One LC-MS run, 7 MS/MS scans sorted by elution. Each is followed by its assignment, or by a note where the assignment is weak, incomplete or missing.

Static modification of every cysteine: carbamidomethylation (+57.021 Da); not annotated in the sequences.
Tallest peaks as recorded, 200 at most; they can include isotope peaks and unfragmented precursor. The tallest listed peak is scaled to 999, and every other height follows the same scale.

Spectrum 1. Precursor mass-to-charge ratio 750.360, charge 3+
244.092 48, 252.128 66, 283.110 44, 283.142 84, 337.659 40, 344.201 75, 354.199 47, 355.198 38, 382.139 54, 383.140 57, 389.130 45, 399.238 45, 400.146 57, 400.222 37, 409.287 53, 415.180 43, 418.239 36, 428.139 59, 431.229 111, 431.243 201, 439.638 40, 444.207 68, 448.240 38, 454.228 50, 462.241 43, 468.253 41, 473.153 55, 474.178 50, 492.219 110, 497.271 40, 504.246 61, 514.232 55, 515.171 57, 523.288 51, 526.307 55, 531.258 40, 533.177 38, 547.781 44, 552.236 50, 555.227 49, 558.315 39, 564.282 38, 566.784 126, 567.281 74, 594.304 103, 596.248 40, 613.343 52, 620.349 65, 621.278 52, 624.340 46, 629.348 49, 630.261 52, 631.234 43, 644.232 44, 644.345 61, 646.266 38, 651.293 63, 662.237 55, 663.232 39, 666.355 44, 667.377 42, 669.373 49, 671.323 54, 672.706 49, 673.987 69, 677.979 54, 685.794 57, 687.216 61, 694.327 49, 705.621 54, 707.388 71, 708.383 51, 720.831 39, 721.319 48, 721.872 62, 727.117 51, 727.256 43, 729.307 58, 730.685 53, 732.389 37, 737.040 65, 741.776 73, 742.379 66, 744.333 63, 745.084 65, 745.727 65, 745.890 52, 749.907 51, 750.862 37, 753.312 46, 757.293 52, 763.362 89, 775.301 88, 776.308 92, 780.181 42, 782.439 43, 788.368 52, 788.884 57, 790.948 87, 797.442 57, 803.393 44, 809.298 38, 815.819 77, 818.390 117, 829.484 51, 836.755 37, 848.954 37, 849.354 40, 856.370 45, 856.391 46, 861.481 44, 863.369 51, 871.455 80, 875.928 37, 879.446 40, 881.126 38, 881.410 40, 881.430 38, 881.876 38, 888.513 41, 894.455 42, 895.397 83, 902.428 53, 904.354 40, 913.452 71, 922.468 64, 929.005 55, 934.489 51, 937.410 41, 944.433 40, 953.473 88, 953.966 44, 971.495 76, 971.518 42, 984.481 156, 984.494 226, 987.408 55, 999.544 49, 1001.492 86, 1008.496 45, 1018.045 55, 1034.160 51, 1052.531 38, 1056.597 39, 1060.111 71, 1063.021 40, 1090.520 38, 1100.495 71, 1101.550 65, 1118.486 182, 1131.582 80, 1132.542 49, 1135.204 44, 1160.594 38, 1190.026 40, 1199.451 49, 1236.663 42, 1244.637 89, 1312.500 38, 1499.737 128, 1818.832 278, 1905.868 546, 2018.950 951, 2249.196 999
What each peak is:
244.092 → internal GEG
344.201 → b3
354.199 → y5²⁺
389.130 → internal EGSD
431.229 → b4
431.243 → y3
594.304 → y4
707.388 → y5
788.368 → y13²⁺
881.410 → y15²⁺
944.433 → y17-H2O²⁺
984.494 → y8
987.408 → b10-H2O
1100.495 → b11-H2O
1118.486 → b11
1131.582 → y9
1244.637 → y10
1818.832 → b17
1905.868 → y17
2018.950 → y18
Proposed sequence: MVLSGEGSDELFGGYLYFHK (prob. 0.99)
Modified residues: none; Calculated mass: 2248.0511 Da; Matched intensity: 27%

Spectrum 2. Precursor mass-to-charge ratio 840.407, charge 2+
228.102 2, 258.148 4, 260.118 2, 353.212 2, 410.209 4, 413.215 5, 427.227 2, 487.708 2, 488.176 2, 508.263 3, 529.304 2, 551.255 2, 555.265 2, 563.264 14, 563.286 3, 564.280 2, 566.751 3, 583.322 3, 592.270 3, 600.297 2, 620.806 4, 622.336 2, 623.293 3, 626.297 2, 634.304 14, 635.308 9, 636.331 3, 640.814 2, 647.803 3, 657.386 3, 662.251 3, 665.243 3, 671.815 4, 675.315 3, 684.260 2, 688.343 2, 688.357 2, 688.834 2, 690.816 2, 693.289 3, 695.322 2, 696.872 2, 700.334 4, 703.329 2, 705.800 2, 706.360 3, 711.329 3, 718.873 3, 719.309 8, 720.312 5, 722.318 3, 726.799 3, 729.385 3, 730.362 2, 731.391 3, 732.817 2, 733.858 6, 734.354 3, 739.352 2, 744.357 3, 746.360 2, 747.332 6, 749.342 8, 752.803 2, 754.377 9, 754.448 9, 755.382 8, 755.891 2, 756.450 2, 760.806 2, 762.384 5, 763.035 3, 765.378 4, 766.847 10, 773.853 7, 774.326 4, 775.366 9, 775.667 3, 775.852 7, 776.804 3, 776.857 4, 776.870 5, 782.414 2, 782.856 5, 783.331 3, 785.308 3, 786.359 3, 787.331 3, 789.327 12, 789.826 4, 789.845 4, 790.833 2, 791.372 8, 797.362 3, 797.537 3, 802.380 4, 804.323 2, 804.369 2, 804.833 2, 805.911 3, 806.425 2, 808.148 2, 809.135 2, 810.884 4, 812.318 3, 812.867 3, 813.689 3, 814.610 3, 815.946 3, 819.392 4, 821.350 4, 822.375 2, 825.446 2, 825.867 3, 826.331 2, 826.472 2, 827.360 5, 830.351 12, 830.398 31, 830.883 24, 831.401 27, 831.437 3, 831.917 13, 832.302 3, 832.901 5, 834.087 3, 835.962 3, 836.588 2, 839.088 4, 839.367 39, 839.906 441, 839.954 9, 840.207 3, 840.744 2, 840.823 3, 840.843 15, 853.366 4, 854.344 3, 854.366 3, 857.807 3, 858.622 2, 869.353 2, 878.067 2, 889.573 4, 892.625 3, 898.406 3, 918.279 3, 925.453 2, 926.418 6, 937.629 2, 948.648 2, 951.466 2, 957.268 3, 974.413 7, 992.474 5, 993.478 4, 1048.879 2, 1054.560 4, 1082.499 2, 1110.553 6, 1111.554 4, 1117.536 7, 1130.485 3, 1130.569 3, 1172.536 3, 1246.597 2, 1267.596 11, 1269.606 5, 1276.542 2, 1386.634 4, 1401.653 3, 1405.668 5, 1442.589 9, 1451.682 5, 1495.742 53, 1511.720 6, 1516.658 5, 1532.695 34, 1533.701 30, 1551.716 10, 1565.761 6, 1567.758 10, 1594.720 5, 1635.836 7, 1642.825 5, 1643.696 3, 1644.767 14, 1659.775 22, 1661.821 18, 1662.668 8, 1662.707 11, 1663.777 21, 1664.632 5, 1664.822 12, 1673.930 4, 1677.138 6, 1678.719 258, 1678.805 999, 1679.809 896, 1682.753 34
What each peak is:
258.148 → y2-H2O
413.215 → y3
563.264 → b5
634.304 → b11²⁺
688.343 → y5
749.342 → b6
992.474 → b9
993.478 → b9 M+1
1117.536 → y9
1267.596 → b11
1386.634 → y12
1516.658 → b13-NH3
1679.809 → p
Proposed sequence: HRGPDWSGVFQHEK (prob. 0.60); else none of these (prob. 0.40)

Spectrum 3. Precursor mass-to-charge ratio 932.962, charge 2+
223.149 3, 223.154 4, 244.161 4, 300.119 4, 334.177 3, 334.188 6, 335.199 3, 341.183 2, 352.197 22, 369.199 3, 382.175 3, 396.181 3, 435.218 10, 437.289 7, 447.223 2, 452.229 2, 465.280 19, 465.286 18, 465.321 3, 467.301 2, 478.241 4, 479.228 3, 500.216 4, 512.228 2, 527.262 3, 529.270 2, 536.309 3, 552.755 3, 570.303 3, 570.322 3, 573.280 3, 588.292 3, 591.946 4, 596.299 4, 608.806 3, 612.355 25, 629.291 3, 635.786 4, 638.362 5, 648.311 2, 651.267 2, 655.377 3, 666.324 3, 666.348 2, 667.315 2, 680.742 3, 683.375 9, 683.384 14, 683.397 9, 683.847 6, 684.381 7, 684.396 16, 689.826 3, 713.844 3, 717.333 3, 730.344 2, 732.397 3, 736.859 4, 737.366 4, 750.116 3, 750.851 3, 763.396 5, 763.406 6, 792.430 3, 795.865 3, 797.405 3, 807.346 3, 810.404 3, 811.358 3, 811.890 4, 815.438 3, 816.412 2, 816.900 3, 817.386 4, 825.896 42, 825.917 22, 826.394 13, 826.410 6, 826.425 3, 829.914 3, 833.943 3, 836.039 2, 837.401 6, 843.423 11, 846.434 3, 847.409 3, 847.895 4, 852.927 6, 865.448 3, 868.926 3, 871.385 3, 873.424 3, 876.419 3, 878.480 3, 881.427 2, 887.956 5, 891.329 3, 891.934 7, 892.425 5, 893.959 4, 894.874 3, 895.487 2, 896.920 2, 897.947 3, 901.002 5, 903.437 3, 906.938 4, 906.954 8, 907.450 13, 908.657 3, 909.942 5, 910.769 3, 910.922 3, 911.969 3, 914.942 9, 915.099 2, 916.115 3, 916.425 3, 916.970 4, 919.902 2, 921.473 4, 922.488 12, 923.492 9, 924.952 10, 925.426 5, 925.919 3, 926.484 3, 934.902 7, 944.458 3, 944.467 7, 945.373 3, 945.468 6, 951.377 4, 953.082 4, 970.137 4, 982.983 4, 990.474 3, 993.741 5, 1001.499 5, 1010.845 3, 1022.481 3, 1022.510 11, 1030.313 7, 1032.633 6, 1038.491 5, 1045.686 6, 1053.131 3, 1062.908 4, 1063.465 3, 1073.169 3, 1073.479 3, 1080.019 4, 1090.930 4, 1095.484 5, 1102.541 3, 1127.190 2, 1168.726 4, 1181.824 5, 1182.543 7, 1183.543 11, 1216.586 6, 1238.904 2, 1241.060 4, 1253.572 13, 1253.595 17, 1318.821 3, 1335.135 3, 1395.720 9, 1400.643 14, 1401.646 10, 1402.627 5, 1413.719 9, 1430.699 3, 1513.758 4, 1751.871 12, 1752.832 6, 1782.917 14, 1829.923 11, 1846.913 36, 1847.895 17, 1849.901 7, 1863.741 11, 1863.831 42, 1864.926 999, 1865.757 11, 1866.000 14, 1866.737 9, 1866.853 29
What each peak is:
334.188 → b3-H2O
352.197 → b3
435.218 → y5
437.289 → a4
452.229 → y11-H2O²⁺
465.280 → b4
612.355 → b5
683.384 → b6
684.381 → b6 M+1
763.396 → y9
816.900 → y17-H2O²⁺
817.386 → y17-NH3²⁺
825.896 → y17²⁺
826.394 → y17²⁺ M+1
843.423 → b7
846.434 → y10-H2O
847.409 → y10-NH3
876.419 → y18²⁺
903.437 → y11-H2O
921.473 → y11
944.467 → b8
945.468 → b8 M+1
1001.499 → b9
1022.510 → y12
1102.541 → b10
1182.543 → y13
1216.586 → b12
1253.572 → y14
1400.643 → y15
1401.646 → y15 M+1
1430.699 → b14
1864.926 → p
Proposed sequence: ITHLFACTGTGGTLSGSGK (prob. 0.90)
Modified residues: only the fixed ones; Calculated mass: 1863.9149 Da; Matched intensity: 60%

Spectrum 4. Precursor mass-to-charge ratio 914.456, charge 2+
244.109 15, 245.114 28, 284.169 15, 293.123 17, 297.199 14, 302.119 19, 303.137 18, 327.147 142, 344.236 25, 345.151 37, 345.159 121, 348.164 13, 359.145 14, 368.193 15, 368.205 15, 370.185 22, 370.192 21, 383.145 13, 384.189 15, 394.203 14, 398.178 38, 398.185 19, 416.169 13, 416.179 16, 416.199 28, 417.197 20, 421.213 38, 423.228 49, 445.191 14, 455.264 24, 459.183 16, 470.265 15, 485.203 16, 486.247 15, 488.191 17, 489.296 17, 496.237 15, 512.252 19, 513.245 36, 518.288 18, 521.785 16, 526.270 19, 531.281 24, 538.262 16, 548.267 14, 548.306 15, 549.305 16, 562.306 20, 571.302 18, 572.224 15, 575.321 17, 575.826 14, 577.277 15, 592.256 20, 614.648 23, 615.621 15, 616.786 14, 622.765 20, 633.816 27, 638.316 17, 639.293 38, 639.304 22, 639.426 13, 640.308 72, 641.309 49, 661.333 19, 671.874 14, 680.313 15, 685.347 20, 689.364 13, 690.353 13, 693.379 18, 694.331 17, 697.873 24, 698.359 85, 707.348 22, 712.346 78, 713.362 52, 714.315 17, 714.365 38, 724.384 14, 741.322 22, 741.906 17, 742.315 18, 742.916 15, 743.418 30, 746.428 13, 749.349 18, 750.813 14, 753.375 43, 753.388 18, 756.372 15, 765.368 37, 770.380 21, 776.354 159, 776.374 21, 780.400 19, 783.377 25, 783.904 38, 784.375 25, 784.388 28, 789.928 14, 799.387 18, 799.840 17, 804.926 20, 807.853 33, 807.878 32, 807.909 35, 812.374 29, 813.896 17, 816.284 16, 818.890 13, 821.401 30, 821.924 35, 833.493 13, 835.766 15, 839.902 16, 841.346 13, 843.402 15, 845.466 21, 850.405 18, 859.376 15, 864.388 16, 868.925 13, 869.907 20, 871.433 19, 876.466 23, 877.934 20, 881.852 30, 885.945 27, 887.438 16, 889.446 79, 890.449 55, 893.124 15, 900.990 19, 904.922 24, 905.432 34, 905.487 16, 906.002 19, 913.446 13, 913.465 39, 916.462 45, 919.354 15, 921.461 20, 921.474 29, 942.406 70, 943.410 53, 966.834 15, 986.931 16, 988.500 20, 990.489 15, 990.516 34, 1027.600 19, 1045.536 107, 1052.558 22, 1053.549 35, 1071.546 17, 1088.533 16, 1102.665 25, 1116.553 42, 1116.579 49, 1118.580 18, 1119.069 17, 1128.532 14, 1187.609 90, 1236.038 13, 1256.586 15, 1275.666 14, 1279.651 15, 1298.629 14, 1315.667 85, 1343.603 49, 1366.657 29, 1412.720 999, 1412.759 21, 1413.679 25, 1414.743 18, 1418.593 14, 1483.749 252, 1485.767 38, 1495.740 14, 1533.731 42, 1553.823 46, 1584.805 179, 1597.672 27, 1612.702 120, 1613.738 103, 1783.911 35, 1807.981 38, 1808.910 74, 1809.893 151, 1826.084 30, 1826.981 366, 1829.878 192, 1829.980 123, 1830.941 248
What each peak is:
244.109 → b2
327.147 → b3-H2O
345.159 → b3
368.193 → internal APQA
398.185 → b4-H2O
416.199 → b4
423.228 → y3
486.247 → y8-NH3²⁺
513.245 → b5
538.262 → y4
639.293 → y5
694.331 → b7-H2O
698.359 → y13-NH3²⁺
712.346 → b7
765.368 → b8-H2O
776.354 → y6
783.377 → b8
783.904 → y15-H2O²⁺
784.375 → b8 M+1
784.388 → y15-NH3²⁺
871.433 → y7-H2O
885.945 → y16²⁺
889.446 → y7
890.449 → y7 M+1
905.432 → p-H2O²⁺
921.461 → b10-H2O
988.500 → y8
1045.536 → y9
1052.558 → b11
1116.579 → y10
1187.609 → y11
1298.629 → y12-NH3
1315.667 → y12
1412.720 → y13
1483.749 → y14
1584.805 → y15
Proposed sequence: GWTAPQAAGVIHTDFEK (prob. 0.99)
Modified residues: none; Calculated mass: 1826.8951 Da; Matched intensity: 39%; Protein: Ribosome-binding ATPase YchF (ychF, A0A3M7TI02); Residues: 298-314

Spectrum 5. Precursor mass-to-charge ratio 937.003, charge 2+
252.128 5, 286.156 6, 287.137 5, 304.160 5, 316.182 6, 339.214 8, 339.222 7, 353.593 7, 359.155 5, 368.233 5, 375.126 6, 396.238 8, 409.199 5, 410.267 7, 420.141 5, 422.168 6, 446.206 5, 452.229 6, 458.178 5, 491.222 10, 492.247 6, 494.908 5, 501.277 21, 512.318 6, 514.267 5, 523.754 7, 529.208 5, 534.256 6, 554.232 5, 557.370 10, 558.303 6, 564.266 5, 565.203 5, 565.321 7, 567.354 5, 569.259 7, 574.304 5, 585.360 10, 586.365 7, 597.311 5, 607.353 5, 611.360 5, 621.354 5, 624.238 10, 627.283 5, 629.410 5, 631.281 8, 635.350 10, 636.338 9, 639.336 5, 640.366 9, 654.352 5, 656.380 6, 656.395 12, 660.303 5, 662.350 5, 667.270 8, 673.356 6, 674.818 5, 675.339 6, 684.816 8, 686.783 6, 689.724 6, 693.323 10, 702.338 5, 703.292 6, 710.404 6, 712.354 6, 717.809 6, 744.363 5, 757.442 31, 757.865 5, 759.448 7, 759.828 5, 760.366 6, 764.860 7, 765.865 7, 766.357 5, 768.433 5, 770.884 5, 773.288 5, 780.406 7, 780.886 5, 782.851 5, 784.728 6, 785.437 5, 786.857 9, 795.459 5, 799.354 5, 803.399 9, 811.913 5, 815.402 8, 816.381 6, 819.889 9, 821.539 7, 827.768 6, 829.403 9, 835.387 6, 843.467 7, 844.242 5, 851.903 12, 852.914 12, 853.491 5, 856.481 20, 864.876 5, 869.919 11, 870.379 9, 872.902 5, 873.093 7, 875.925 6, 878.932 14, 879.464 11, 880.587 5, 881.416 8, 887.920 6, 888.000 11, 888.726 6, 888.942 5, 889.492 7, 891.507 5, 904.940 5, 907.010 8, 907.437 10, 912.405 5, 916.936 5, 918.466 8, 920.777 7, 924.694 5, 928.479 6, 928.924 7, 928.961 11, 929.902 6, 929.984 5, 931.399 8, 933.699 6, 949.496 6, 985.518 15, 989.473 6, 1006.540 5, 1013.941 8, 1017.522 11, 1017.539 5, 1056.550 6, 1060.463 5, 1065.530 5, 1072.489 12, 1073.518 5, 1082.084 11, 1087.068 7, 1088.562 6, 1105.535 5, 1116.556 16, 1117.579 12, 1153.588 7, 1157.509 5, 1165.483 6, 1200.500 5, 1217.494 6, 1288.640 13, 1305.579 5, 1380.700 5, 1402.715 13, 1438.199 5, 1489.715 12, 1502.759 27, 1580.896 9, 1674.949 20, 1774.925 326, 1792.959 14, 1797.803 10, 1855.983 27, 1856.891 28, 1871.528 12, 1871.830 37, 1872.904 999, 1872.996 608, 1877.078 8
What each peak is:
557.370 → a5
567.354 → b5-H2O
585.360 → b5
586.365 → b5 M+1
656.395 → b6
757.442 → y7
785.437 → b7
856.481 → b8
928.479 → p-NH3²⁺
985.518 → b9
1017.522 → y9
1088.562 → y10
1116.556 → b10
1288.640 → y12
1502.759 → y14
1872.996 → p
Proposed sequence: KEITLAEAEMPGLMAIR (prob. 0.90)
Modified residues: none; Calculated mass: 1871.9849 Da; Matched intensity: 24%; Protein: Adenosylhomocysteinase (ahcY, A0A3M7TG64); Residues: 23-39

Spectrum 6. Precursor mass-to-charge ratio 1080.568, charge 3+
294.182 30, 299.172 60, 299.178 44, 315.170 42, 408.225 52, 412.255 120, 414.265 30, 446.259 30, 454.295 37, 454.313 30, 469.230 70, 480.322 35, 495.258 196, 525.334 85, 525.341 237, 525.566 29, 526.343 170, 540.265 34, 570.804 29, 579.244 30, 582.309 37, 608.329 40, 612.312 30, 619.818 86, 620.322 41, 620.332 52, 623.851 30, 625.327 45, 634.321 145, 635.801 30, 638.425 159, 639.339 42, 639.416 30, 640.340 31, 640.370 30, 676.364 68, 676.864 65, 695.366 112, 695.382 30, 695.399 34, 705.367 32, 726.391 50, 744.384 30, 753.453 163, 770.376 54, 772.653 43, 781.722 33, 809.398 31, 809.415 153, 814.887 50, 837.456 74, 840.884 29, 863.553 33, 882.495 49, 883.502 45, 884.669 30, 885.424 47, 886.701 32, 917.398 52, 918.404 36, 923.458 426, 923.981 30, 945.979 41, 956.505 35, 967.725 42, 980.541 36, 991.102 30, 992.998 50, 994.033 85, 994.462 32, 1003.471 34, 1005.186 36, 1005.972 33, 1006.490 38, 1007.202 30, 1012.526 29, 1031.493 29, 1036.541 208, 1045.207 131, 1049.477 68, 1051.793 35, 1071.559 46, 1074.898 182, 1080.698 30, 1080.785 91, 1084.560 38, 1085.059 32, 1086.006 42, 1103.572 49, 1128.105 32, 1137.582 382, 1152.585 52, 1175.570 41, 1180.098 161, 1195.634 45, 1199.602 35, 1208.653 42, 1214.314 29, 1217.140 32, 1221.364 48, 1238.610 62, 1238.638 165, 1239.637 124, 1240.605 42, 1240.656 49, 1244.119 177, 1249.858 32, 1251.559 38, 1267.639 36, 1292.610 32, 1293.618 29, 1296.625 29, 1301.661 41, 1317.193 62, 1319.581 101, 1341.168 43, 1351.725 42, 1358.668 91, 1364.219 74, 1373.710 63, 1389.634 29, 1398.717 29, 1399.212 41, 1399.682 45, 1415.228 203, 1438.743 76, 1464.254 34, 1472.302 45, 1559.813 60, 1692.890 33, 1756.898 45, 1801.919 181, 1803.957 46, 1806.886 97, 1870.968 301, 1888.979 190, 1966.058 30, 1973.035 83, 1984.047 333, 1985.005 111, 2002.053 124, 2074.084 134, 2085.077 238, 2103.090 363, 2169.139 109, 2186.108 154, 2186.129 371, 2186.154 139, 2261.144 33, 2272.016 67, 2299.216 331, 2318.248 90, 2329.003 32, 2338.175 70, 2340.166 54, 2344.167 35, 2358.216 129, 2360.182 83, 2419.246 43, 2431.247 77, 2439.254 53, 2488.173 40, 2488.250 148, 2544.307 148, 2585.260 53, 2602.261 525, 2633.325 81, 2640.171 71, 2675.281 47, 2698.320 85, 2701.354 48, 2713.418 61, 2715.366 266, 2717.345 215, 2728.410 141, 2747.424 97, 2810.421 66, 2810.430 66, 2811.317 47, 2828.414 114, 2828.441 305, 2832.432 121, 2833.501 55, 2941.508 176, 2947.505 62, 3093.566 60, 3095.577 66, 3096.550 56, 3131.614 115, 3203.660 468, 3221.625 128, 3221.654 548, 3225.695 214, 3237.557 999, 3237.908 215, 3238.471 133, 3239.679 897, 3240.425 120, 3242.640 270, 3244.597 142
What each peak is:
294.182 → y2
299.172 → b3
408.225 → y3
412.255 → b4
495.258 → y4
525.341 → b5
526.343 → b5 M+1
608.329 → y5
619.818 → y11²⁺
620.322 → y11²⁺ M+1
638.425 → b6
676.364 → y12²⁺
676.864 → y12²⁺ M+1
695.366 → y6
753.453 → b7
809.415 → y7
882.495 → b8
883.502 → b8 M+1
923.458 → y8
945.979 → y17-H2O²⁺
992.998 → b18-NH3²⁺
1036.541 → y9
1071.559 → y19-H2O²⁺
1074.898 → p-NH3³⁺
1137.582 → y10
1238.638 → y11
1239.637 → y11 M+1
1244.119 → y22²⁺
1292.610 → y23-H2O²⁺
1301.661 → y23²⁺
1351.725 → y12
1364.219 → b25-H2O²⁺
1438.743 → y13
1559.813 → b14
1801.919 → b16
1870.968 → b17-H2O
1888.979 → b17
1984.047 → b18-H2O
1985.005 → b18-NH3
2002.053 → b18
2085.077 → b19-H2O
2103.090 → b19
2186.129 → b20-H2O
2261.144 → y20
2299.216 → b21-H2O
2340.166 → y21-H2O
2358.216 → y21
2431.247 → b22
2585.260 → y23-NH3
2602.261 → y23
2698.320 → y24-NH3
2715.366 → y24
2728.410 → b25-NH3
2810.421 → y25-H2O
2828.441 → y25
2832.432 → b26
2941.508 → y26
3093.566 → b28
3239.679 → p
Proposed sequence: ANILLLDEPTNHLDLESITTLNNSLSNFK (prob. 0.99)
Modified residues: none; Calculated mass: 3238.6721 Da; Matched intensity: 47%; Protein: Probable ATP-binding protein YbiT (D1631_01175, A0A3M7LGC0); Residues: 459-487

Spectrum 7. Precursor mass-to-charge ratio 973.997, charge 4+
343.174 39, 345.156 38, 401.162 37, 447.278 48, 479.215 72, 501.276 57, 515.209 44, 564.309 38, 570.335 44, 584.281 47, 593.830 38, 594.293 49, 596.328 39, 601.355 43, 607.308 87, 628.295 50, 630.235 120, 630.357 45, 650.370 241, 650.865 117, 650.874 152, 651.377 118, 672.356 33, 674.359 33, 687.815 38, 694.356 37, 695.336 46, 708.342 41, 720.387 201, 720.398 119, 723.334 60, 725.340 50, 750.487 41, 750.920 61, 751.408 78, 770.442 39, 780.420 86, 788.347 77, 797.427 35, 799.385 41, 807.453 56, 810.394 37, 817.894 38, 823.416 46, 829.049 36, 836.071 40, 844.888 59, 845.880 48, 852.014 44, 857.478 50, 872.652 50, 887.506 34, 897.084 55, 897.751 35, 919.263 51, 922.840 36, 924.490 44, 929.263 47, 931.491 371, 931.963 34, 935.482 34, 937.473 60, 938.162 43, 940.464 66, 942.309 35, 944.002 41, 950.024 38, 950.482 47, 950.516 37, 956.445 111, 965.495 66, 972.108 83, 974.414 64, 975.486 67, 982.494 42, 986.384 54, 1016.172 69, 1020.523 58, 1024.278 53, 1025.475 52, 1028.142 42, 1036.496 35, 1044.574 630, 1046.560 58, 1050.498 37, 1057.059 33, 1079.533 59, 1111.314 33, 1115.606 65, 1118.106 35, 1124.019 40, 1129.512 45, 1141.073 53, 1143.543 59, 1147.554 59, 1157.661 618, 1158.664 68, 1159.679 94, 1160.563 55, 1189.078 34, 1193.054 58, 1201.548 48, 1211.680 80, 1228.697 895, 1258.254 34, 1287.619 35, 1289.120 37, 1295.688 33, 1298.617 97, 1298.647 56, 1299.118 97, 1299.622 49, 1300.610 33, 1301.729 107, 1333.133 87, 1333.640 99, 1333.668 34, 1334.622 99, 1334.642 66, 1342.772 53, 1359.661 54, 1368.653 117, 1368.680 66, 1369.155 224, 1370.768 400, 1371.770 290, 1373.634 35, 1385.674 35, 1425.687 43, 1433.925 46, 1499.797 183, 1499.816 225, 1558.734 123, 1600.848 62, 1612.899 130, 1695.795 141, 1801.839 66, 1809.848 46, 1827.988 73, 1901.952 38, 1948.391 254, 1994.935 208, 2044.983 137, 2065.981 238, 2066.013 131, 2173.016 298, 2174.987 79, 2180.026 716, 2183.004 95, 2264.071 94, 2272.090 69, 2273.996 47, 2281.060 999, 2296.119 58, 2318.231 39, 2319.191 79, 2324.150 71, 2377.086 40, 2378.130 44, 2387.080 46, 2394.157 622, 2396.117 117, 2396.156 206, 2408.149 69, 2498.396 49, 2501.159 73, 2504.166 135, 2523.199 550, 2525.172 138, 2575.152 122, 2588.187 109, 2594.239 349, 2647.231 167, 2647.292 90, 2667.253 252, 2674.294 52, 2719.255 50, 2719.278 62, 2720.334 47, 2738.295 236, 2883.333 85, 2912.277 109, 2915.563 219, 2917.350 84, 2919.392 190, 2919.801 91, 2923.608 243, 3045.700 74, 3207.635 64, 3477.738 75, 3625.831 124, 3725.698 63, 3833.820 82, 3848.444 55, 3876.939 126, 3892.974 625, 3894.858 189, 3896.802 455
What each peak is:
479.215 → b4
584.281 → y10-NH3²⁺
607.308 → b5
650.370 → b12²⁺
650.874 → b12²⁺ M+1
651.377 → b12²⁺ M+2
708.342 → y6
720.398 → b6
857.478 → b16²⁺
931.491 → b8
940.464 → y17²⁺
950.024 → b18²⁺
1044.574 → b9
1157.661 → b10
1158.664 → b10 M+1
1189.078 → y22-NH3²⁺
1211.680 → b11-NH3
1228.697 → b11
1333.133 → y25²⁺
1333.640 → y25²⁺ M+1
1342.772 → a13
1359.661 → y26-H2O²⁺
1368.653 → y26²⁺
1369.155 → y26²⁺ M+1
1370.768 → b13
1371.770 → b13 M+1
1499.816 → b14
1558.734 → y14
1612.899 → b15
1695.795 → y15
1827.988 → b17
1994.935 → y18
2065.981 → y19
2180.026 → y20
2281.060 → y21
2394.157 → y22
2523.199 → y23
2594.239 → y24
2719.278 → y26-NH3
3892.974 → p
Proposed sequence: DSYLKIPNIIAAAEITNADAIHPGYGFLSENANFSR (prob. 0.90)
Modified residues: none; Calculated mass: 3891.9432 Da; Matched intensity: 46%; Protein: Biotin carboxylase (accC, A0A3M7L812); Residues: 58-93

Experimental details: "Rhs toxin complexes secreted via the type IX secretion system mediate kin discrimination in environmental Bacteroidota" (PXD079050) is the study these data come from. The sample material stems from Chryseobacterium nematophagum. The sample: material: culture supernatant (secreted proteins); time: overnight culture; extract: TCA precipitation. The proteins underwent trypsin digestion. The measurements were made on timsTOF HT.